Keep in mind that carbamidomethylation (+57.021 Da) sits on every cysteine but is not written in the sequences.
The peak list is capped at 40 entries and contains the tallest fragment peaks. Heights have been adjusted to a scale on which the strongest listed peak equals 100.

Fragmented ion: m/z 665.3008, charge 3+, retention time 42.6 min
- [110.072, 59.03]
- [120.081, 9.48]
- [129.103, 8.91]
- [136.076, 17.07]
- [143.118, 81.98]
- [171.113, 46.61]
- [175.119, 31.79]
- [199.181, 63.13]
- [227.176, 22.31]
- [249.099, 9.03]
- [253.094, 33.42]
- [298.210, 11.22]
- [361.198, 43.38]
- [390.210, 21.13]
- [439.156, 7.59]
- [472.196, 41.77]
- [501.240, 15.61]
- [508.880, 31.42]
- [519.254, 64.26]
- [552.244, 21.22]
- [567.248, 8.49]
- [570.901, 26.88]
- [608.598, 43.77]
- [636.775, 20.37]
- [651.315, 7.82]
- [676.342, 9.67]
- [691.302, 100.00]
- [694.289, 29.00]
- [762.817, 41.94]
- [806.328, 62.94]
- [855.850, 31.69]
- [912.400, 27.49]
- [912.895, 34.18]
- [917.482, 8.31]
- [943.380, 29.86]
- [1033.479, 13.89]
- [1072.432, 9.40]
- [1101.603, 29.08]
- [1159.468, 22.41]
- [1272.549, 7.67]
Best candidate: AVLGEHDLSEHDGDEQSR
Match confidence: 0.99
Mods: none
Calculated mass: 1992.8773 Da
Precursor error: +1.6 ppm
Source protein: Coagulation factor VII (F7, P08709)
Protein positions: 266-283
Protein's organism: Homo sapiens
Observed mass: 1992.881 Da
Fragment annotation: [(691.30, "y6"), (143.12, "a2"), (519.25, "y4"), (806.33, "y7"), (110.07, "imm H"), (171.11, "b2"), (608.60, "y16³⁺"), (762.82, "y13²⁺"), (472.20, "y8²⁺"), (912.90, "y16²⁺ 13C"), (253.09, "internal-HD"), (175.12, "y1"), (855.85, "y15²⁺"), (943.38, "y8"), (694.29, "y12²⁺"), (912.40, "y16²⁺"), (570.90, "y15³⁺"), (1159.47, "y10"), (390.21, "y3"), (636.78, "y11²⁺"), (501.24, "y4-H2O"), (1072.43, "y9"), (1272.55, "y11"), (439.16, "internal-GEHD")]

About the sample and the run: In terms of species, the sample is from Homo sapiens. Note that fragmentation was by HCD.